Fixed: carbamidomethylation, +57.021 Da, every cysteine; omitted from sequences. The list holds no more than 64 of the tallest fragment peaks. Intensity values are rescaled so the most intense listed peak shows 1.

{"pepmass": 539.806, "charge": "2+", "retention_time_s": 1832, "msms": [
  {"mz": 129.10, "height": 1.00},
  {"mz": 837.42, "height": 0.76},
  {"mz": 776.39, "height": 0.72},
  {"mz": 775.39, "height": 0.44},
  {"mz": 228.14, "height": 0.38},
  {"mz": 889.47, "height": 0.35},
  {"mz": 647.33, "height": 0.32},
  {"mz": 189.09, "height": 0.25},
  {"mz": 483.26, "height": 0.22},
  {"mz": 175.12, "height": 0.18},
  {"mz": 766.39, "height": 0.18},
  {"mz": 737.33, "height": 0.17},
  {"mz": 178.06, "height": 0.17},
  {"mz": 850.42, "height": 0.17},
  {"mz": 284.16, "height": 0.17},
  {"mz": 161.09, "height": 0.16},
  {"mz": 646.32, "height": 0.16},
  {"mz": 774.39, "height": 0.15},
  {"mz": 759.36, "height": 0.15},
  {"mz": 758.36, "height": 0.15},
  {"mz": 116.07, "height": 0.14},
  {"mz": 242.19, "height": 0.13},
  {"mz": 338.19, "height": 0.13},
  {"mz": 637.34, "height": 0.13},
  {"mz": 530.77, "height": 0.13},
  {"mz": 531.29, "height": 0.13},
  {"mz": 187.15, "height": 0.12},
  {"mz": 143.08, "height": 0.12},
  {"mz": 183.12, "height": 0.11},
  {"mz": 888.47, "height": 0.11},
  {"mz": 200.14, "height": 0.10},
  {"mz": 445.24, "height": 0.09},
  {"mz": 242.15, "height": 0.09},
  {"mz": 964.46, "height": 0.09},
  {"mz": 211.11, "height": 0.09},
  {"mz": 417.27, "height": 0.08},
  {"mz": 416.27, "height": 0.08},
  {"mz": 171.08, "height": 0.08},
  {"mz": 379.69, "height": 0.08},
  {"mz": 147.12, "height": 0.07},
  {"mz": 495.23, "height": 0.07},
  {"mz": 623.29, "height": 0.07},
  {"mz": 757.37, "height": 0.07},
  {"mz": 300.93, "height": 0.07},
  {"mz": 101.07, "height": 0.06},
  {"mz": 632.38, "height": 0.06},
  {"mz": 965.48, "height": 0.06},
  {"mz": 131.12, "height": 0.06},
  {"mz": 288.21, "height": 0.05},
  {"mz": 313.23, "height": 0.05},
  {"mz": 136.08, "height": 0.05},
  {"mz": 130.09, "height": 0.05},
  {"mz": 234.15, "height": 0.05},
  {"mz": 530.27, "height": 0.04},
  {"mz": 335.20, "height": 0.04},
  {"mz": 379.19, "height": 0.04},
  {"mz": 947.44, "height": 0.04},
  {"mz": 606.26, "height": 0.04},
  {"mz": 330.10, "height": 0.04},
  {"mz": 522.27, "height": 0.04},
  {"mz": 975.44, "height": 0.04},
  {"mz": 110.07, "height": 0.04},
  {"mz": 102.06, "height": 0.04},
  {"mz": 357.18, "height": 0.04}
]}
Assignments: 102.06 -> immonium E; 136.08 -> immonium Y; 175.12 -> y_1; 242.19 -> b_2; 313.23 -> b_3; 338.19 -> y_2; 483.26 -> y_8(2+); 531.29 -> parent-17(2+); 637.34 -> y_5; 766.39 -> y_6; 837.42 -> y_7
Leading candidate: LKAEVAEYR 99%
Modifications: none | Elemental formula: C48H79N13O15 | Taxon: Carnobacterium maltaromaticum
Further peaks fit a co-eluting peptide: LNLNQCTSK (2+), giving 147.12 -> y_1; 228.14 -> b_2; 234.15 -> y_2; 335.20 -> y_3; 495.23 -> y_4; 623.29 -> y_5; 737.33 -> y_6; 850.42 -> y_7; 964.46 -> y_8

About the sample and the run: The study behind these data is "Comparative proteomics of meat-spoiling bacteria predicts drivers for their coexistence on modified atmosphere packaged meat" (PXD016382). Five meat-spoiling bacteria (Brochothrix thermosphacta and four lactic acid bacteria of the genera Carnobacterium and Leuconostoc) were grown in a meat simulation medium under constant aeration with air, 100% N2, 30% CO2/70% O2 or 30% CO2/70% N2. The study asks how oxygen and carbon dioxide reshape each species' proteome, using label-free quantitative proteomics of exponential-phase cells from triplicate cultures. Sample details: material: bacterial cells; medium: meat simulation medium; time: exponential growth phase. Protease used: trypsin. The measurements used Q Exactive HF-X as the mass spectrometer and HCD for fragmentation.